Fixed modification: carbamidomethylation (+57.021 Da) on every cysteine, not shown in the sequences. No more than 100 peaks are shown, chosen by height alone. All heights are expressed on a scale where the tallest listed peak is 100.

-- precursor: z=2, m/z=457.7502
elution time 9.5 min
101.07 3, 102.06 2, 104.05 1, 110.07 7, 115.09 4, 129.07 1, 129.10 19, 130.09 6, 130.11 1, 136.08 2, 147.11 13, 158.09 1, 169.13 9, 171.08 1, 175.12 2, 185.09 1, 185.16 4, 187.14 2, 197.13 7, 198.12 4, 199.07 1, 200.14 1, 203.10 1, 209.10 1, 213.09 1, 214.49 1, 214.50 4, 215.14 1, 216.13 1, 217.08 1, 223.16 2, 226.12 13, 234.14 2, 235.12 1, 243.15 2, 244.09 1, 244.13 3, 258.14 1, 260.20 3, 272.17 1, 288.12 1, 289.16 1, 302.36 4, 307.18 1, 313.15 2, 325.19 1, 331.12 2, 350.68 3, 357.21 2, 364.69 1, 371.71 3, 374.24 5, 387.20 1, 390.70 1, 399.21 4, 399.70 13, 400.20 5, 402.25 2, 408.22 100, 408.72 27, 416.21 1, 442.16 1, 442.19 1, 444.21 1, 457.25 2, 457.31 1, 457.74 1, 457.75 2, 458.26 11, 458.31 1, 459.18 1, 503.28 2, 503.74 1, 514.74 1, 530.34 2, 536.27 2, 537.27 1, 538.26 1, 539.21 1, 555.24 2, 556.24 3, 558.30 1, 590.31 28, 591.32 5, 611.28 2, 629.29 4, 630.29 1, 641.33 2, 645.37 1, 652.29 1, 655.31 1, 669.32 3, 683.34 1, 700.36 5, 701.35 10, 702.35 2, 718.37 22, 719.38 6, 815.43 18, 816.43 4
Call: VPQSENLK, firm
Calculated monoisotopic mass: 913.4869 Da | Precursor mass error: -1.1 ppm | Cleavages seen: 7 of 7 | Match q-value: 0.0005 | Protein: Protein HflK (hflK, Q5ZY88) | Precursor neutral mass: 913.486 Da | Cleavage: one end was not made by the enzyme | Order not shown by the fragments: none
Ion assignments:
| m/z | ion |
|---|---|
| 147.11 | y1+ |
| 260.20 | y2+ |
| 374.24 | y3+ |
| 503.28 | y4+ |
| 590.31 | y5+ |
| 718.37 | y6+ |
| 815.43 | y7+ |
| 408.22 | y7++ |
| 197.13 | b2+ |
| 325.19 | b3+ |
| 655.31 | b6+ |
| 129.10 | y1-H2O+ |
| 130.09 | y1-NH3+ |
| 357.21 | y3-NH3+ |
| 700.36 | y6-H2O+ |
| 701.35 | y6-NH3+ |
| 350.68 | y6-H2O++ |
| 399.21 | y7-H2O++ |
| 399.70 | y7-NH3++ |
| 307.18 | b3-H2O+ |
| 169.13 | a2+ |
| 457.75 | precursor++ |
| 198.12 | internal-PQ-CO |
| 199.07 | internal-SE-H2O |
| 217.08 | internal-SE |
| 226.12 | internal-PQ |
| 244.09 | internal-EN |
| 313.15 | internal-PQS |
| 331.12 | internal-SEN |
| 442.19 | internal-PQSE |
| 444.21 | internal-SENL |
| 459.18 | internal-QSEN |
| 556.24 | internal-PQSEN |
| 669.32 | internal-PQSENL |
| 101.07 | immonium Q |
| 102.06 | immonium E |
| 130.11 | y1-H2O+ isotope |
| 400.20 | y7-NH3++ isotope |
| 408.72 | y7++ isotope |
| 591.32 | y5+ isotope |
| 702.35 | y6-NH3+ isotope |
| 719.38 | y6+ isotope |
| 816.43 | y7+ isotope |

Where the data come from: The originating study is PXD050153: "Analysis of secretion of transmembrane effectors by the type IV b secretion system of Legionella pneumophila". Sample: Legionella pneumophila. Digested with trypsin. These are HCD spectra acquired on Q Exactive.